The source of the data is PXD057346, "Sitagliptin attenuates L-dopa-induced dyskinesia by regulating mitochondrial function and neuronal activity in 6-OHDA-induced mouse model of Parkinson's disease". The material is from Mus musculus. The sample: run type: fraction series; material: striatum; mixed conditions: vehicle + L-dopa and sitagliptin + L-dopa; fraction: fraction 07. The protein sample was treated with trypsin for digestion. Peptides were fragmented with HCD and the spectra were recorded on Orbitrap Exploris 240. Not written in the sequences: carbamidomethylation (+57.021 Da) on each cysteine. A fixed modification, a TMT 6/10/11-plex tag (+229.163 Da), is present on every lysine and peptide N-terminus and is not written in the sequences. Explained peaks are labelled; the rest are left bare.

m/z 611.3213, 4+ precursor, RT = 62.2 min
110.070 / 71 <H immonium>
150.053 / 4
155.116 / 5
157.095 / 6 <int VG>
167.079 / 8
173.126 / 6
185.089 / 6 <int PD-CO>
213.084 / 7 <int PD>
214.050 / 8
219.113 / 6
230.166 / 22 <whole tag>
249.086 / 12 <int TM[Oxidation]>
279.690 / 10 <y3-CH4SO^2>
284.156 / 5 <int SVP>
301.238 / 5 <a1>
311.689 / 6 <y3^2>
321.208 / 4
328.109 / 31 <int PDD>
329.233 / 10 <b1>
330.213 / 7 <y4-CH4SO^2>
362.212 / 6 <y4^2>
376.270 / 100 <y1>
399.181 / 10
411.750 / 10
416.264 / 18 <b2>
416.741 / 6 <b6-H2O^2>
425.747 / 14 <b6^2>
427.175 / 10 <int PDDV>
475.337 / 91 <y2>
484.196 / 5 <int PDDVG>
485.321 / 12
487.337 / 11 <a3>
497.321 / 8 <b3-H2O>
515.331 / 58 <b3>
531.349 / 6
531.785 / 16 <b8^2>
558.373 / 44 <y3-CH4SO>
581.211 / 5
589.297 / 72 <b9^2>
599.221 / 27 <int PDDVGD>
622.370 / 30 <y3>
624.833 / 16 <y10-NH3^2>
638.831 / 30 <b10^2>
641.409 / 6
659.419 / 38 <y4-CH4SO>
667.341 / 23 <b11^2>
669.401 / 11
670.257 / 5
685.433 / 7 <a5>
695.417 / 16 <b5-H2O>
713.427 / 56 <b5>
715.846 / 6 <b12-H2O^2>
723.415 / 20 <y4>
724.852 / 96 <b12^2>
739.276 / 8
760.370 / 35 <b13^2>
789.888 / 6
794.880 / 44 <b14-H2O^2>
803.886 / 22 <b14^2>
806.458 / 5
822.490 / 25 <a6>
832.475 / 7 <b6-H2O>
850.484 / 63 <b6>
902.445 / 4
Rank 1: VSVPTHPDDVGDASLTM[Oxidation]VK
Assignment confidence: secure, 99%
Chemical formula: C100[13C]8H178N24[15N]2O35S; Calculated monoisotopic mass: 2441.2878 Da; Bonds covered: 16 of 18; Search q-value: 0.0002; From protein: Versican core protein (Vcan, Q62059); Observed mass: 2441.256 Da